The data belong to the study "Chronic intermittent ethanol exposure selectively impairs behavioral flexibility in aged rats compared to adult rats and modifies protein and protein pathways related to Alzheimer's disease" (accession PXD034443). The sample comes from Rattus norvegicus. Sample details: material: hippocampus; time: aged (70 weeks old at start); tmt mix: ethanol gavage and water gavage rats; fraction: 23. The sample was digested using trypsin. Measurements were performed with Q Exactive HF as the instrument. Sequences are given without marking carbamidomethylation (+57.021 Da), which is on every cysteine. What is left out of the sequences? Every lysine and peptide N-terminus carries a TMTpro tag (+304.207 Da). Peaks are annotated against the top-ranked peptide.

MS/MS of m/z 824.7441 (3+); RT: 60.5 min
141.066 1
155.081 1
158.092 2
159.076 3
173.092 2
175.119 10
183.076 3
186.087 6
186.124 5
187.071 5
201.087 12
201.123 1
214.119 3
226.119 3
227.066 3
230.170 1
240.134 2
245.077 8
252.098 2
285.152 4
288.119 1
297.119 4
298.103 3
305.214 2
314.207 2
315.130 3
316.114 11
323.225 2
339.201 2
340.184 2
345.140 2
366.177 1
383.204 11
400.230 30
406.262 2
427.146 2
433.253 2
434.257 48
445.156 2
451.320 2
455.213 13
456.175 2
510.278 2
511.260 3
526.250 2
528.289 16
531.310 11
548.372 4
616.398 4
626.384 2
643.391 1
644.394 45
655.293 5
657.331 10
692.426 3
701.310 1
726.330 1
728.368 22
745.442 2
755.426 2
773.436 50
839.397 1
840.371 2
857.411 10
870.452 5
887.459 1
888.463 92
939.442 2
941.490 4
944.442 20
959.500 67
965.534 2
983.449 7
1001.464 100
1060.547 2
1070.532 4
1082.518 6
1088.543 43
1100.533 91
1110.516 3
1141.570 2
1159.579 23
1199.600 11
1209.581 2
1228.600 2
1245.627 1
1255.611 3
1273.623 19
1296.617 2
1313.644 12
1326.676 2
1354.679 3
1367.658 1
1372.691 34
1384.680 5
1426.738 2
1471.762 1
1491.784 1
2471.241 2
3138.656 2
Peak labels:
- y1 +R, 175.119
- y3 +PQ, 400.230
- y4 +Q, 528.289
- y5 +E, 657.331
- y6 +A, 728.368
- y7 +E, 857.411
- y8 +S, 944.442
- y9 +G, 1001.464
- y10 +V, 1100.533
- y11 +V, 1199.600
- y12 +N, 1313.644
- y13 +A, 1384.680
- b1 +E, 434.257
- b2 +P, 531.310
- b3 +L, 644.394
- b4 +E, 773.436
- b5 +D, 888.463
- b6 +A, 959.500
- b7 +E, 1088.543
- b8 +A, 1159.579
- b9 +N, 1273.623
- b10 +V, 1372.691
- b11 +V, 1471.762
- y1-NH3, 158.092
- y3-NH3, 383.204
- y4-H2O, 510.278
- y4-NH3, 511.260
- y7-H2O, 839.397
- y9-H2O, 983.449
- y10-H2O, 1082.518
- y12-NH3, 1296.617
- y13-NH3, 1367.658
- b3-H2O, 626.384
- b4-H2O, 755.426
- b5-H2O, 870.452
- b6-H2O, 941.490
- b7-H2O, 1070.532
- b8-H2O, 1141.570
- b9-H2O, 1255.611
- b10-H2O, 1354.679
- a1, 406.262
- a3, 616.398
- a4, 745.442
- a7, 1060.547
- a9, 1245.627
- int(DA-CO), 159.076
- int(AE-CO), 173.092
- int(AE-H2O), 183.076
- int(AN), 186.087
- int(NV-CO), 186.124
- int(DA), 187.071
- int(AE), 201.087
- int(NV), 214.119
- int(QP), 226.119
- int(ED-H2O), 227.066
- int(ED), 245.077
- int(SEA), 288.119
- int(EAN-H2O), 297.119
- int(EDA-H2O), 298.103
- int(EAN), 315.130
- int(EDA), 316.114
- int(PLE), 340.184
- int(GSEA), 345.140
- int(EDAE), 445.156
- int(PLED), 455.213
- int(PLEDA), 526.250
- int(PLEDAE), 655.293
- intact tag, 305.214
Putative IDs:
1. EPLEDAEANVVGSEAEQPQR (very strong)
PTMs: only the fixed ones
Error: +0.2 ppm
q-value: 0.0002
From protein: Neurabin-1 (Ppp1r9a, O35867)
Position in protein: 342-361
Species: Rattus norvegicus
Observed mass: 2471.210 Da
Stretches of unproven order: P18-Q19